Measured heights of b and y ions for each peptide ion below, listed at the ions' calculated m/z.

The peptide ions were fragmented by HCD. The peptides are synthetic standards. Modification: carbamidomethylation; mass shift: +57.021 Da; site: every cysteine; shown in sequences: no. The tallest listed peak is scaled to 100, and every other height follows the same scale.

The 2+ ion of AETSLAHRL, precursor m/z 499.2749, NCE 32
132.102 (2) <y1>;
201.087 (68) <b2>;
248.653 (3) <y4++>;
288.203 (13) <y2>;
302.135 (11) <b3>;
305.195 (9) <y5++>;
348.711 (16) <y6++>;
389.167 (3) <b4>;
399.235 (29) <y7++>;
425.262 (31) <y3>;
433.728 (9) <b8++>;
463.756 (7) <y8++>;
496.299 (96) <y4>;
609.383 (47) <y5>;
696.415 (66) <y6>;
797.463 (100) <y7>;
866.448 (6) <b8>;
926.505 (5) <y8>

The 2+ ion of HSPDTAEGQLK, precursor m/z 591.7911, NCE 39
147.113 (13) <y1>;
225.098 (100) <b2>;
260.197 (13) <y2>;
369.656 (1) <b7++>;
388.255 (3) <y3>;
437.178 (2) <b4>;
445.277 (20) <y4>;
479.746 (3) <y9++>;
538.226 (1) <b5>;
574.320 (10) <y5>;
609.263 (5) <b6>;
645.357 (7) <y6>;
738.305 (5) <b7>;
746.404 (14) <y7>;
795.327 (4) <b8>;
861.431 (8) <y8>;
923.385 (5) <b9>;
958.484 (42) <y9>;
1045.516 (9) <y10>

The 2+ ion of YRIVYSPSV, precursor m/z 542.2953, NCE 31
118.086 (10) <y1>;
205.118 (7) <y2>;
302.171 (61) <y3>;
320.172 (3) <b2>;
389.203 (13) <y4>;
391.713 (6) <b6++>;
433.256 (2) <b3>;
440.240 (7) <b7++>;
483.756 (5) <b8++>;
532.324 (15) <b4>;
695.388 (30) <b5>;
764.419 (28) <y7>;
782.420 (100) <b6>;
966.504 (19) <b8>

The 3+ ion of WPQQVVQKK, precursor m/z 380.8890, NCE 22
147.113 (2) <y1>;
251.671 (2) <y4++>;
275.208 (2) <y2>;
284.139 (1) <b2>;
365.235 (3) <y6++>;
403.266 (7) <y3>;
412.198 (1) <b3>;
429.264 (3) <y7++>;
477.790 (100) <y8++>;
497.777 (2) <b8++>;
502.335 (16) <y4>;
540.257 (8) <b4>;
601.403 (4) <y5>;
639.325 (4) <b5>;
729.462 (4) <y6>

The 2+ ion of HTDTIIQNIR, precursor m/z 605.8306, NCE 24
175.119 (11) <y1>;
239.114 (72) <b2>;
288.203 (7) <y2>;
354.141 (15) <b3>;
455.188 (6) <b4>;
530.305 (14) <y4>;
568.273 (13) <b5>;
643.389 (31) <y5>;
681.357 (11) <b6>;
756.473 (11) <y6>;
857.520 (26) <y7>;
923.458 (6) <b8>;
972.547 (100) <y8>;
1073.595 (66) <y9>

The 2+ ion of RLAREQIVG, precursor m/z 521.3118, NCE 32
175.108 (53) <y2>;
249.169 (12) <b4++>;
270.192 (5) <b2>;
288.192 (3) <y3>;
313.690 (44) <b5++>;
341.230 (11) <b3>;
377.720 (60) <b6++>;
416.250 (3) <y4>;
434.262 (56) <b7++>;
483.796 (100) <b8++>;
497.331 (10) <b4>;
626.373 (29) <b5>;
701.394 (4) <y6>;
772.431 (22) <y7>;
867.516 (5) <b7>;
885.515 (51) <y8>

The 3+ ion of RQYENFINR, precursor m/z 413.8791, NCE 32
175.119 (54) <y1>;
285.167 (44) <b2>;
289.162 (100) <y2>;
402.246 (88) <y3>;
419.696 (1) <b6++>;
448.230 (62) <b3>;
533.259 (1) <b8++>;
549.314 (30) <y4>;
577.273 (48) <b4>;
663.357 (27) <y5>;
691.316 (58) <b5>;
792.400 (3) <y6>;
838.384 (10) <b6>

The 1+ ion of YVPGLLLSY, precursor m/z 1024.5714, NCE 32
182.081 (2) <y1>;
263.139 (8) <b2>;
269.113 (17) <y2>;
382.197 (5) <y3>;
417.213 (5) <b4>;
495.281 (5) <y4>;
530.297 (16) <b5>;
608.365 (1) <y5>;
643.381 (19) <b6>;
756.465 (7) <b7>;
762.440 (100) <y7>;
843.497 (2) <b8>;
861.508 (2) <y8>

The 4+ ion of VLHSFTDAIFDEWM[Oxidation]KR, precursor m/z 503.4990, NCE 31
175.119 (6) <y1>;
213.160 (2) <b2>;
303.214 (4) <y2>;
318.668 (2) <y4++>;
343.160 (1) <y7+++>;
343.187 (2) <b6++>;
350.219 (11) <b3>;
380.855 (2) <y8+++>;
383.189 (11) <y5++>;
400.701 (7) <b7++>;
436.219 (2) <b8++>;
437.251 (5) <b4>;
440.703 (22) <y6++>;
450.249 (5) <y3>;
514.237 (100) <y7++>;
570.779 (29) <y8++>;
584.319 (6) <b5>;
600.279 (3) <y14+++>;
606.298 (16) <y9++>;
636.329 (12) <y4>;
637.973 (1) <y15+++>;
663.811 (14) <y10++>;
685.367 (4) <b6>;
714.335 (3) <y11++>;
765.371 (11) <y5>;
800.394 (17) <b7>;
831.385 (2) <y13++>;
871.431 (21) <b8>;
880.398 (16) <y6>;
1027.467 (12) <y7>

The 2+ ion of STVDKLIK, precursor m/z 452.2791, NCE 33
147.113 (72) <y1>;
189.087 (51) <b2>;
260.197 (25) <y2>;
288.155 (3) <b3>;
358.239 (22) <y6++>;
373.281 (20) <y3>;
403.182 (6) <b4>;
408.763 (26) <y7++>;
501.376 (28) <y4>;
531.277 (6) <b5>;
616.403 (77) <y5>;
644.361 (31) <b6>;
715.471 (100) <y6>;
757.445 (6) <b7>;
816.519 (7) <y7>

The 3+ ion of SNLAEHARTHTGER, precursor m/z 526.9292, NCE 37
175.119 (28) <y1>;
202.082 (57) <b2>;
315.166 (9) <b3>;
361.183 (5) <y3>;
428.723 (7) <y7++>;
462.231 (8) <y4>;
464.241 (15) <y8++>;
515.246 (5) <b5>;
532.771 (42) <y9++>;
597.292 (46) <y10++>;
599.290 (5) <y5>;
632.811 (100) <y11++>;
689.353 (51) <y12++>;
700.337 (8) <y6>;
746.374 (6) <y13++>

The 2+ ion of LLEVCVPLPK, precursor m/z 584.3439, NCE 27
147.113 (24) <y1>;
227.175 (86) <b2>;
244.166 (46) <y2>;
356.218 (52) <b3>;
454.302 (78) <y4>;
455.286 (24) <b4>;
527.802 (14) <y9++>;
553.371 (34) <y5>;
615.317 (17) <b5>;
713.401 (80) <y6>;
812.470 (44) <y7>;
941.512 (100) <y8>

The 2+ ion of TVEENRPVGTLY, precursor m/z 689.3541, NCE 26
182.081 (29) <y1>;
201.123 (53) <b2>;
295.165 (33) <y2>;
330.166 (10) <b3>;
453.234 (4) <y4>;
459.209 (3) <b4>;
463.241 (3) <b8++>;
491.751 (4) <b9++>;
542.275 (20) <b10++>;
573.251 (2) <b5>;
589.296 (5) <y10++>;
598.817 (7) <b11++>;
649.356 (12) <y6>;
729.353 (20) <b6>;
805.457 (7) <y7>;
919.500 (23) <y8>;
925.474 (30) <b8>;
982.495 (15) <b9>;
1048.542 (31) <y9>;
1083.543 (52) <b10>;
1177.585 (100) <y10>;
1196.627 (14) <b11>